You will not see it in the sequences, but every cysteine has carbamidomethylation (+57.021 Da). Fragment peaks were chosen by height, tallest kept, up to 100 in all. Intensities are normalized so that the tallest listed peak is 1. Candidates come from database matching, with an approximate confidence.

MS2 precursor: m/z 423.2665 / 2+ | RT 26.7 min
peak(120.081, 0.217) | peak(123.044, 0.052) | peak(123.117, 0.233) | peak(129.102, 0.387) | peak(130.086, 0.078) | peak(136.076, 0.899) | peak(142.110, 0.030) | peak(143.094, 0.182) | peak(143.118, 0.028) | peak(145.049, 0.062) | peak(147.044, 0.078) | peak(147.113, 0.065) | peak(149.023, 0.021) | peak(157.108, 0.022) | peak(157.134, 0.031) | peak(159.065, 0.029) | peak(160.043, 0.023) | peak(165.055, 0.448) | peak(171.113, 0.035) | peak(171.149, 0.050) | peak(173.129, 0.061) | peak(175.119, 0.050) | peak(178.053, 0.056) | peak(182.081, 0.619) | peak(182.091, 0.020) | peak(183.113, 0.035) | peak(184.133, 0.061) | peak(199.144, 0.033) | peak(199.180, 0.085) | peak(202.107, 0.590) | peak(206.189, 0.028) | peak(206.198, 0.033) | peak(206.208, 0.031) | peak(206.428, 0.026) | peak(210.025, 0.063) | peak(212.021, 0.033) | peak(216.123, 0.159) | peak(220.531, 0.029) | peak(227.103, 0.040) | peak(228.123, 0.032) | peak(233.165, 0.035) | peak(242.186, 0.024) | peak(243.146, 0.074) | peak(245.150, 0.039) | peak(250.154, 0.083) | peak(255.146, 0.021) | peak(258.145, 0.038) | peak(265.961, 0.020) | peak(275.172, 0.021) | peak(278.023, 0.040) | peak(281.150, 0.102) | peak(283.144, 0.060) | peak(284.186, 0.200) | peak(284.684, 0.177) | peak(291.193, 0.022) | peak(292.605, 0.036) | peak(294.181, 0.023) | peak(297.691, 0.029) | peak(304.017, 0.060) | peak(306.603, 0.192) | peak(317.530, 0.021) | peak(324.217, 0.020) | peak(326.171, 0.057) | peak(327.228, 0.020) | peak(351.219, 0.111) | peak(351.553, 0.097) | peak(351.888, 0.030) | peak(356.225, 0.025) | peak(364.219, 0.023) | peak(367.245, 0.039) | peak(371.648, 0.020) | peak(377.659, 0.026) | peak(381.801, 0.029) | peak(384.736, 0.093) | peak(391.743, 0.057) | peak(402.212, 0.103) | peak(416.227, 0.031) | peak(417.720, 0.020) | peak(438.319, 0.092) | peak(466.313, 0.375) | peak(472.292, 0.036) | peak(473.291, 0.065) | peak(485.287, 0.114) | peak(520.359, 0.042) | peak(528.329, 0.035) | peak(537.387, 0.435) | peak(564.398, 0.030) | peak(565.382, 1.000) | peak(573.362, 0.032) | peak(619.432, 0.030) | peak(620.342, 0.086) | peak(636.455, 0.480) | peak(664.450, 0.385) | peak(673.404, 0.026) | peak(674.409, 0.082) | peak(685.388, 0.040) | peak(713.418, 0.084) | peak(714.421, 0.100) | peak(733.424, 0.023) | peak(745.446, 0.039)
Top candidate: no confident match

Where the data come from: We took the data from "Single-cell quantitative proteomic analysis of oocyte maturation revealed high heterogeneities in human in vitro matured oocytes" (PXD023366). Sample from Homo sapiens. The sample: material: oocyte (single cell); time: germinal vesicle stage; treatment: none (immature). The enzyme used for digestion was trypsin. Spectra were acquired by HCD fragmentation; the instrument was Q Exactive HF.